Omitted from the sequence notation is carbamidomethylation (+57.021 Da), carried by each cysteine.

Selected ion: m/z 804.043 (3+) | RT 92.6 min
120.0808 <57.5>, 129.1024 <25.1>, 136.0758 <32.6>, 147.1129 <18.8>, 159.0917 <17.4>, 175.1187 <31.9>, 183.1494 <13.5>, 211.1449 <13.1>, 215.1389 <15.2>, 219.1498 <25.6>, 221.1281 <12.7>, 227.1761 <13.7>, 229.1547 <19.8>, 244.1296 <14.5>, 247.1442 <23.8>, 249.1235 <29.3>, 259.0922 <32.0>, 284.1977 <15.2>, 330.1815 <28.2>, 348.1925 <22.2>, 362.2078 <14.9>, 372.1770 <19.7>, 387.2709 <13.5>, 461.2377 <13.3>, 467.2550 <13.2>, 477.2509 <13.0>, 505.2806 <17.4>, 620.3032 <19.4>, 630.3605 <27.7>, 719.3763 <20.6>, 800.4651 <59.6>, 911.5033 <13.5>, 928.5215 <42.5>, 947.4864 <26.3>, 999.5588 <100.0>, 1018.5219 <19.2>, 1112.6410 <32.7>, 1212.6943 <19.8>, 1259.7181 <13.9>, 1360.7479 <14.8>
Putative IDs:
  EEILFM[Oxidation]GPDENTADLVDWATK: 90%
Chemical formula: C106H160N24O38S; Monoisotopic mass: 2409.1046 Da; Bonds covered: 8 of 20; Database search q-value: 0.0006; Measured neutral mass: 2409.107 Da
Ions assigned: {"y1": 147.1129, "y4": 505.2806, "y5": 620.3032, "y6": 719.3763, "y8": 947.4864, "y9": 1018.5219, "b2": 259.0922, "b3": 372.1770, "y1-H2O": 129.1024, "b4-H2O": 467.2550, "imm F": 120.0808, "imm W": 159.0917}

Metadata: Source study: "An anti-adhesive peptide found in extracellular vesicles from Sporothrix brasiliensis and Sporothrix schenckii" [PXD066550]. Sample from Sporothrix sp. Extracellular vesicles were isolated from two sporotrichosis agents, Sporothrix brasiliensis and Sporothrix schenckii, grown on solid medium, and their protein cargo was characterised by label-free proteomics to find shared and species-specific components. Three biological replicates per species were run, mostly in technical duplicate. Digestion protease: trypsin. Recorded with HCD fragmentation (instrument: Orbitrap Exploris 480).